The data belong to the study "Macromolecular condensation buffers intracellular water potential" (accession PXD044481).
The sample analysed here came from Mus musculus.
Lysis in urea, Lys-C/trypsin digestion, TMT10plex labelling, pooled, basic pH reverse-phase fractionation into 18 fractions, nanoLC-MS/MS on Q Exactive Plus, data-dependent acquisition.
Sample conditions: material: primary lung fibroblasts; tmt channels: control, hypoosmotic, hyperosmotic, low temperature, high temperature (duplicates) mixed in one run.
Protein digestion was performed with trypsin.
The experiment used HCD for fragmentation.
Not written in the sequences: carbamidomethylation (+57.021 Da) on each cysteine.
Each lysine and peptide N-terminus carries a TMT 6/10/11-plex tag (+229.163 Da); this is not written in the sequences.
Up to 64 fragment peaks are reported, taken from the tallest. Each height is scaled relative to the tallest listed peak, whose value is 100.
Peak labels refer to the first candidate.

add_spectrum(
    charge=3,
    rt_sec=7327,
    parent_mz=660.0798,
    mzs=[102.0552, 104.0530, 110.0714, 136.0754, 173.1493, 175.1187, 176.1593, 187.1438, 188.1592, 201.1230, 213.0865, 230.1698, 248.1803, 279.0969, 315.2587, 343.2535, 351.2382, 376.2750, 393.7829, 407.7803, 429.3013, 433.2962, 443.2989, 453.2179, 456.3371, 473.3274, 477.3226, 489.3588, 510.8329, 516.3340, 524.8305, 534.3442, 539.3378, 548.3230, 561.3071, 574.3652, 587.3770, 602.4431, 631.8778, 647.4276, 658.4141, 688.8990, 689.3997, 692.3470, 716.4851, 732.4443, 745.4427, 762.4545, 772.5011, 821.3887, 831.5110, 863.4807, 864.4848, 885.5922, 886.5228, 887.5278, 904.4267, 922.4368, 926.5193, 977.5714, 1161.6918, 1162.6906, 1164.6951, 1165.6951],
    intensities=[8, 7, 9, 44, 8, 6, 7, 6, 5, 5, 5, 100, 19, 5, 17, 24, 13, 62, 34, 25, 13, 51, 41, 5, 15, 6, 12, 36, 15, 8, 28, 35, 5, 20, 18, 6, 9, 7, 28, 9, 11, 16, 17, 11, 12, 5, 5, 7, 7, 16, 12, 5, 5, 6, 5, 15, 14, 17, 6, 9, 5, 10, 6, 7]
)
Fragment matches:
- 376.2750: y1
- 489.3588: y2
- 602.4431: y3
- 716.4851: y4
- 831.5110: y5
- 351.2382: b2^2+
- 407.7803: b3^2+
- 885.5922: b4
- 443.2989: b4^2+
- 524.8305: b5^2+
- 574.3652: b6^2+
- 631.8778: b7^2+
- 688.8990: b8^2+
- 745.4427: b9^2+
- 136.0754: imm Y
- 230.1698: whole tag
- 689.3997: b8^2+ iso1
ID: KNLAYVDNILK
Est. probability: 0.99
Mods: only the fixed ones; Chemical formula: C83[13C]12H159N18[15N]3O23; Theoretical neutral mass: 1977.2231 Da; Precursor mass error: -2.8 ppm; Bonds covered: 9 of 10; Source protein: Serine/threonine-protein kinase N2 (Pkn2, Q8BWW9); Location: 77-87; Organism: Mus musculus; Residues whose order the peaks leave open: K1-N2